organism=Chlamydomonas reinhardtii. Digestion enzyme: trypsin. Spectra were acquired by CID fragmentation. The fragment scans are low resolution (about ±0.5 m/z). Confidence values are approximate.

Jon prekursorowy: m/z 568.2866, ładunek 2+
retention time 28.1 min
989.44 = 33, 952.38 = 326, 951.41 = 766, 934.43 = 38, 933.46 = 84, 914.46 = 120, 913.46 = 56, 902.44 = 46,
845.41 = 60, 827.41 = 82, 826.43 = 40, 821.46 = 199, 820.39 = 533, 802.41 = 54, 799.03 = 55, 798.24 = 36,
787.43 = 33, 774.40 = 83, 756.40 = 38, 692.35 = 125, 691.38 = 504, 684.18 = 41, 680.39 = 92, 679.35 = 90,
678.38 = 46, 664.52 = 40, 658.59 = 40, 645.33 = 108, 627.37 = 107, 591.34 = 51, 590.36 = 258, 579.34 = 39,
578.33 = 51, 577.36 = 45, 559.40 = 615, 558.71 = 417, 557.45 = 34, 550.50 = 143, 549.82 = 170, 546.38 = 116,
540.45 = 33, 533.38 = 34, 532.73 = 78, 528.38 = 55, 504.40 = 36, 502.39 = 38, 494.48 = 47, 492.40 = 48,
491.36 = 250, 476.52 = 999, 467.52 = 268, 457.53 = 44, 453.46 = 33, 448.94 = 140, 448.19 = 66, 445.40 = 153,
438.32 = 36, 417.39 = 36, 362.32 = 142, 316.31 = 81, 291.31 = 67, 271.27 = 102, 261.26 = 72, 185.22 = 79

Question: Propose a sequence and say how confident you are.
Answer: {"ALMETVEAGSK": "very strong"}

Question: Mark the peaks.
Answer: y3 (291.31), y4 (362.32), y5 (491.36), y6 (590.36), y7 (691.38), y8 (820.39), y9 (951.41), y9 2+ (476.52), b2 (185.22), b3 (316.31), b4 (445.40), b5 (546.38), b6 (645.33), b7 (774.40), b8 (845.41), b9 (902.44), b10 (989.44), y8-H2O (802.41), y9-H2O (933.46), b5-H2O (528.38), b6-H2O (627.37), b7-H2O (756.40), b8-H2O (827.41), a4 (417.39), parent-H2O 2+ (559.40), y5 isotope (492.40), y6 isotope (591.34), y7 isotope (692.35), y8 isotope (821.46), y9 isotope (952.38)